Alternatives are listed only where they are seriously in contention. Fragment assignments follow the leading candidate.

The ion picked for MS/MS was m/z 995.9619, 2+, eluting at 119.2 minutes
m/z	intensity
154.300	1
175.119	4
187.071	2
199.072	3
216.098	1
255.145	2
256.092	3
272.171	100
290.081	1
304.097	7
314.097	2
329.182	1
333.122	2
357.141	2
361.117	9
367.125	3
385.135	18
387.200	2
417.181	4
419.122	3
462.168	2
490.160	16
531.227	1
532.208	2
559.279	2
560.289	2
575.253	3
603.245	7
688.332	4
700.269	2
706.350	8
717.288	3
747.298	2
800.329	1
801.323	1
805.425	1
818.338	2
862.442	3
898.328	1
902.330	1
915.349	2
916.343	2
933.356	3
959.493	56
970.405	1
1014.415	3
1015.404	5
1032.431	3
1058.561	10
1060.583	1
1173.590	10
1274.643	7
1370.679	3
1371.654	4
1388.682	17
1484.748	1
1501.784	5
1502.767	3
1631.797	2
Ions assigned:
175.119  y1
187.071  b2
216.098  int NT
255.145  y2-17
272.171  y2
290.081  int DC[Propionamide]
304.097  int C[Propionamide]E
329.182  int INT
333.122  a3
361.117  b3
387.200  y3
417.181  int C[Propionamide]EI
419.122  int DC[Propionamide]E
462.168  a4
490.160  b4
531.227  int C[Propionamide]EIN
532.208  int DC[Propionamide]EI
559.279  y5
575.253  a5
603.245  b5
706.350  y6
717.288  b6
800.329  b7-18
805.425  y7
818.338  b7
862.442  y8
915.349  b8-18
916.343  b8-17
933.356  b8
959.493  y9
1014.415  b9-18
1015.404  b9-17
1032.431  b9
1058.561  y10
1173.590  y11
1274.643  y12
1370.679  y13-18
1371.654  y13-17
1388.682  y13
1484.748  y14-17
Suggested sequence: ADC[Propionamide]EINTDVPGVFTADPR - medium
Neutral mass: 1989.909 Da

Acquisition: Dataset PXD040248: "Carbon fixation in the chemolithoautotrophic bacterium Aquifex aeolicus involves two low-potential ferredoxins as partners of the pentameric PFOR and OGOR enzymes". organism=Aquifex aeolicus. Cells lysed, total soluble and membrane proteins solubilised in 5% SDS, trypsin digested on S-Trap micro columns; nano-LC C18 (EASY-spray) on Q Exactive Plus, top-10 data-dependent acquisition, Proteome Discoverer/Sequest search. Sample details: strain: VF5; material: cells; medium: SME mineral medium with H2/CO2 and thiosulfate; time: late exponential phase; extract: soluble fraction. Enzymatic digestion was performed using trypsin. Fragmentation was carried out by HCD.